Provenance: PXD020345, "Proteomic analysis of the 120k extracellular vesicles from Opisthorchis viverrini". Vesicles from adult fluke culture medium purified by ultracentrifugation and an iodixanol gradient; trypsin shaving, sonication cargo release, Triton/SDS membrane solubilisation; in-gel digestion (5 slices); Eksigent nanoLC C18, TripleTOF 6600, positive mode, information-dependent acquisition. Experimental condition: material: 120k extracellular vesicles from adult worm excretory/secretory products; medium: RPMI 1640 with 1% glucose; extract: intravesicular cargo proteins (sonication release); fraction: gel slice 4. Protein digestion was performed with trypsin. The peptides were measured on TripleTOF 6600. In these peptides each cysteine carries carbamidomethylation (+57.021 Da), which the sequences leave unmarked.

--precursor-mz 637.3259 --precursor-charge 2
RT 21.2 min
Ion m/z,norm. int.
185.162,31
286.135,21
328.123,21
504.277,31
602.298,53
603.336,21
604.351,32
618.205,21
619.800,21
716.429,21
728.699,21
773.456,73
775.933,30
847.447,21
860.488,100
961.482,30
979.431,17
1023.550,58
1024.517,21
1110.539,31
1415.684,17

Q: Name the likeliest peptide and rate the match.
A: YSYSGIVNTAAK
Chance of being right: 0.99

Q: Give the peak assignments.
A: {"504.277": "y5", "603.336": "y6", "716.429": "y7", "773.456": "y8", "860.488": "y9", "1023.550": "y10"}

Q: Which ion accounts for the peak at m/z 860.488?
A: What appears at m/z 860.488 is y9, namely the last 9 residues (SGIVNTAAK), charge 1+.

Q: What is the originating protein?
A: dTMP kinase (X801_10690, A0A1S8WGF9), residues 129 to 140 (shared; other genes: 1).

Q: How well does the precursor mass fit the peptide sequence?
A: The m/z calculates to 637.3248, so the error is +1.7 ppm.

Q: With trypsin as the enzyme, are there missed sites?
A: Missed cleavages: none.